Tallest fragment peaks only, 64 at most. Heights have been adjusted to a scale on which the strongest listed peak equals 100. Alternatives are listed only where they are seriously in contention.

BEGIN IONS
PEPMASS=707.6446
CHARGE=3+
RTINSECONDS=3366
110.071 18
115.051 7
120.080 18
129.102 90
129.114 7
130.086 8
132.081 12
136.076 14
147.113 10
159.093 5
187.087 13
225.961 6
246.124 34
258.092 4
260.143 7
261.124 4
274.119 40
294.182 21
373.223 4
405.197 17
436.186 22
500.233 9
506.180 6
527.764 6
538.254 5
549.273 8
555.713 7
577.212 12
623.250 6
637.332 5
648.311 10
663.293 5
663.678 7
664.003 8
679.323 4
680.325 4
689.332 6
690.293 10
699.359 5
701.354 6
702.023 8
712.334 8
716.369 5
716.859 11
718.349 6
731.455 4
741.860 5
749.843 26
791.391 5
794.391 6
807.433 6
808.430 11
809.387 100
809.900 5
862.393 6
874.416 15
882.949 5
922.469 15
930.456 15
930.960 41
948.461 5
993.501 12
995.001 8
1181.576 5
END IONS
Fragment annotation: 129.102 y1-H2O, 130.086 y1-NH3, 136.076 imm Y, 147.113 y1, 159.093 imm W, 246.124 a2, 274.119 b2, 405.197 y6 2+, 436.186 y3, 549.273 y4, 577.212 internal PC(cam)TM(ox)A, 623.250 b5, 690.293 internal PC(cam)TM(ox)AL, 712.334 y5, 749.843 y12 2+, 809.387 y6, 922.469 y7, 993.501 y8
Candidate: SWYDAPC(cam)TM(ox)ALPYIC(cam)EK
Certainty: 0.99
Alternatives: nothing close
Mods: carbamidomethylation on C7, oxidation on M9 and carbamidomethylation on C15 | Elemental formula: C94H137N21O29S3 | Precursor error: +3.1 ppm | Bond coverage: 9 of 16 | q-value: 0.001 | Residues whose order the peaks leave open: S1-W2, Y3-A5, P6-M9, C15-E16

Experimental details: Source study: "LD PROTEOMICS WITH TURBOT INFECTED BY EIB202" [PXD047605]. The sample was taken from Scophthalmus maximus. Conditions of this sample: material: liver lipid droplets; time: 48 hours post-injection; treatment: PBS injection (control). For digestion, trypsin was used. Peptides were fragmented with HCD and the spectra were recorded on Q Exactive HF.